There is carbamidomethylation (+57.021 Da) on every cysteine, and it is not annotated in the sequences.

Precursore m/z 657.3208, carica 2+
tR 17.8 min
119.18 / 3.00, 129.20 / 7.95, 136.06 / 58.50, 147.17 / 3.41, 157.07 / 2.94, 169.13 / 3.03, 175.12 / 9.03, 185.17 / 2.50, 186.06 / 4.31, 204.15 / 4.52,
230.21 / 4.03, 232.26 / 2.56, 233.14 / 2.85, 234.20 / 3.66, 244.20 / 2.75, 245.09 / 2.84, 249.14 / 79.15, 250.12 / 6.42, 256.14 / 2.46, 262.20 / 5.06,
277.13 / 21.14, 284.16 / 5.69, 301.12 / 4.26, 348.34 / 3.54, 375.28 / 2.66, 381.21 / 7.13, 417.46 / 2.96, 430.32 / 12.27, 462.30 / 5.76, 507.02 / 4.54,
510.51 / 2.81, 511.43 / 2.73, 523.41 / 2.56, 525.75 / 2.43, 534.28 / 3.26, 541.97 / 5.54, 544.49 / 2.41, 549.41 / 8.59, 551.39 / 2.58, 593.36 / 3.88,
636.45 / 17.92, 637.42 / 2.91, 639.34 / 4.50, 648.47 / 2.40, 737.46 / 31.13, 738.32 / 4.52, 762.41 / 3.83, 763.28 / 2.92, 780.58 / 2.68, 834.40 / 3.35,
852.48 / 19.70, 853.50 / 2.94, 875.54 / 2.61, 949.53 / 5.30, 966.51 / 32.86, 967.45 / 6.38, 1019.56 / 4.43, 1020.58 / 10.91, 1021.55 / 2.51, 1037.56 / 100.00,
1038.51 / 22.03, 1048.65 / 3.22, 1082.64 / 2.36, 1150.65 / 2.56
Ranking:
1) YIANDTSSSLSR [near certain, 99%]
Molecular formula: C54H88N16O22
Calculated mass: 1312.6259 Da
Error: +0.9 ppm
Matched intensity: 65%
Backbone bonds with an ion: 9 of 11
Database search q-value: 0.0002
Measured neutral mass: 1312.627 Da
Order not shown by the fragments: N4-D5
Annotated peaks:
- y1, 175.12
- y2, 262.20
- y3, 375.28
- y5, 549.41
- y6, 636.45
- y7, 737.46
- y9, 966.51
- y10, 1037.56
- y11, 1150.65
- b2, 277.13
- b3, 348.34
- y2-H2O, 244.20
- y2-NH3, 245.09
- y9-NH3, 949.53
- y10-H2O, 1019.56
- y10-NH3, 1020.58
- a2, 249.14
- y8 or b8, 852.48
- p-H2O++, 648.47
- y6 13C, 637.42
- y7 13C, 738.32
- y9 13C, 967.45
- y10-NH3 13C, 1021.55
- y10 13C, 1038.51

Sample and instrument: Derived from Buchnera aphidicola str. APS (Acyrthosiphon pisum). Recorded for this sample: strain: APS (symbiont of Acyrthosiphon pisum); material: Buchnera cells isolated from pea aphids; host: Acyrthosiphon pisum line LSR1, 4th instar. For digestion, trypsin was used. MS used: Orbitrap Fusion. The fragment scans are low resolution (about ±0.5 m/z).